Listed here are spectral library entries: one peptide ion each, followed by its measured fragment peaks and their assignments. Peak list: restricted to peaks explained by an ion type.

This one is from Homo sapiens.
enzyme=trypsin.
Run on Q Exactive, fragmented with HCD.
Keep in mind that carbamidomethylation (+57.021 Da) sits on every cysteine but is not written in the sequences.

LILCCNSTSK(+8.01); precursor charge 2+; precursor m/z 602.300
133.043 67 imm C(cam)
137.116 98 y1-H2O
155.126 44 y1
199.180 999 a2
224.148 19 y2-H2O
227.174 354 b2
343.205 52 y3
344.102 24 CNS-H2O internal
362.110 22 CNS internal
430.237 84 y4
432.673 56 y7++
434.152 26 LCC internal
435.109 37 CCN internal
489.211 29 y8++
522.142 27 CCNS internal
544.280 79 y5
687.282 22 y6-NH3
704.308 190 y6
864.339 298 y7
977.423 412 y8
1090.497 24 y9
Assignment confidence: confident

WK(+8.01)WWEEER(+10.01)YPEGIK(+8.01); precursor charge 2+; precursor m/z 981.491
102.055 50 imm E
136.076 68 imm Y
137.116 999 y1-H2O
155.127 283 y1
159.091 786 imm W
227.102 61 PE internal
306.169 843 b2-NH3
323.196 472 b2
325.232 89 y3
509.275 482 b3
551.324 226 y5
820.396 310 y12++
880.505 79 y7
888.451 241 y13++
972.477 90 precursor-H2O++
972.981 163 precursor-NH3++
1009.535 198 y8
1138.574 190 y9
1267.607 220 y10
1453.707 477 y11
1639.774 331 y12
Assignment confidence: confident